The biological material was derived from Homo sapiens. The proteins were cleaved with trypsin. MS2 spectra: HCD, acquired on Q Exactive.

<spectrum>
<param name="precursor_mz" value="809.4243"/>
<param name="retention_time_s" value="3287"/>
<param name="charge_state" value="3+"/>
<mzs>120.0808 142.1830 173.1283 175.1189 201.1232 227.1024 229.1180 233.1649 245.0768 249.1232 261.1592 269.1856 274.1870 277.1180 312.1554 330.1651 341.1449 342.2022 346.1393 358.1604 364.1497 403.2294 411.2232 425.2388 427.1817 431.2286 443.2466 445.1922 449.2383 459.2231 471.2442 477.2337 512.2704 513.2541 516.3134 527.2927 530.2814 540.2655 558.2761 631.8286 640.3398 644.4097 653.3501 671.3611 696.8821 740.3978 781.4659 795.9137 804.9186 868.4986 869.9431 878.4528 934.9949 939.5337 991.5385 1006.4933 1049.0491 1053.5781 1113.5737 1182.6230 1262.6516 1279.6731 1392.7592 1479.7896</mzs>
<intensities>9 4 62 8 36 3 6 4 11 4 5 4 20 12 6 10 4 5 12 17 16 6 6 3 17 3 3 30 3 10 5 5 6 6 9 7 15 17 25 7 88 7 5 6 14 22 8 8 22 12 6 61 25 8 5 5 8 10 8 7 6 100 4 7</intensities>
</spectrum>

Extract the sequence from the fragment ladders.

At charge 3+, a precursor m/z of 809.4243 gives a neutral mass of 2425.251 Da.

y-ion ladder, read starting at the C-terminus, from H2O plus a proton (19.018):
y1 175.1189: +156.1011 = R
y2 274.1870: +99.0681 = V
y3 403.2294: +129.0424 = E
y4 516.3134: +113.0840 = L/I
y5 644.4097: +128.0963 = K
y6 781.4659: +137.0562 = H
y7 868.4986: +87.0327 = S
y8 939.5337: +71.0351 = A
y9 1053.5781: +114.0444 = N
y10 1182.6230: +129.0449 = E
y11 1279.6731: +97.0501 = P
y12 1392.7592: +113.0861 = L/I
y13 1479.7896: +87.0304 = S
From the final y ion to the full peptide (MH+): 946.47 = an open gap

b-ion series, N-terminus onward, starting at 1.007 (a proton):
b2 201.1232: +200.1159 = possibly L/I + S, or T + V
b3 330.1651: +129.0419 = E
b4 445.1922: +115.0271 = D
b5 558.2761: +113.0839 = L/I
b6 671.3611: +113.0850 = L/I

From b 671.3611, y 1479.7896 and the neutral mass: 276.11 = possibly E + F

What the steps support is [200.1159]EDLL[276.11]SLPENASHKLEVR; they leave the rest open. L is written for L/I.

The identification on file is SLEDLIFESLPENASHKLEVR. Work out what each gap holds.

SL accounts for the 200.1159 gap (calc. 200.116).
FE accounts for the 276.11 gap (calc. 276.111).
The peptide's calculated mass is 2425.249 Da.

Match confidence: 0.99
Peaks accounted for:
y1 175.1189
y2 274.1870
y3 403.2294
y4 516.3134
y5 644.4097
y6 781.4659
y7 868.4986
y8 939.5337
y9 1053.5781
y9^2+ 527.2927
y10 1182.6230
y11 1279.6731
y11^2+ 640.3398
y12 1392.7592
y12^2+ 696.8821
y13 1479.7896
y13^2+ 740.3978
y14^2+ 804.9186
y15^2+ 878.4528
y16^2+ 934.9949
y17^2+ 991.5385
y18^2+ 1049.0491
y19^2+ 1113.5737
b2 201.1232
b3 330.1651
b4 445.1922
b5 558.2761
b6 671.3611
y11-NH3 1262.6516
y11-NH3^2+ 631.8286
y14-H2O^2+ 795.9137
y15-NH3^2+ 869.9431
b3-H2O 312.1554
b4-H2O 427.1817
b5-H2O 540.2655
b6-H2O 653.3501
a2 173.1283
a5 530.2814
internal PE 227.1024
internal DL 229.1180
internal IF-CO 233.1649
internal ED 245.0768
internal FE-CO 249.1232
internal IF 261.1592
internal FE 277.1180
internal PEN 341.1449
internal DLI 342.2022
internal FES-H2O 346.1393
internal LED 358.1604
internal FES 364.1497
internal LEDL 471.2442
internal IFES 477.2337
immonium F 120.0808